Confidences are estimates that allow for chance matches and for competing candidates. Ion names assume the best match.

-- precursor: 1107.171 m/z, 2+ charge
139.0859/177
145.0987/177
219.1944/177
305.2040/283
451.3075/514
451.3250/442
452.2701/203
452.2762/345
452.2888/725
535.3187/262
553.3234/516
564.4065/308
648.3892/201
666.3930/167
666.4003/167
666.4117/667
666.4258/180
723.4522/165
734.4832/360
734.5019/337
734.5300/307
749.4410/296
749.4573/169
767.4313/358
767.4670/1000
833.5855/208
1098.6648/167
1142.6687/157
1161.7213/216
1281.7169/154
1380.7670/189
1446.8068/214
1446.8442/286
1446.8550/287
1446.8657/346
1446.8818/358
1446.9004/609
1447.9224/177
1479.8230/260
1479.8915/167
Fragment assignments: 451.3250: y1, 564.4065: y2, 734.5019: y4, 833.5855: y5, 1446.8818: y11, 452.2762: b1, 553.3234: b2, 666.4117: b3, 767.4670: b4, 1281.7169: b9, 1380.7670: b10, 1479.8230: b11, 535.3187: b2-H2O, 749.4573: b4-H2O, 1098.6648: p-NH3(2+)
First choice: [iTRAQ8plex]-FTITPSTTQVVGILK[iTRAQ8plex] (confidence 99%)
Calculated mass: 2212.3292 Da
Intensity explained: 44%
Bond coverage: 9 of 14
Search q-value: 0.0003
From protein: F-actin-capping protein subunit alpha-2 (CAPZA2, A0M8S9)

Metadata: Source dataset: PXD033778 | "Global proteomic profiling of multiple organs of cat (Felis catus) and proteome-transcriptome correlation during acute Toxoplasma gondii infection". Species: Felis catus. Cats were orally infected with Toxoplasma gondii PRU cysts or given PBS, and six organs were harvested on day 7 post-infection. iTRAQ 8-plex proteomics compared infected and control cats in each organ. Sample details: time: 7 days post-infection. Digestion of the proteins employed trypsin. Recorded on TripleTOF 5600.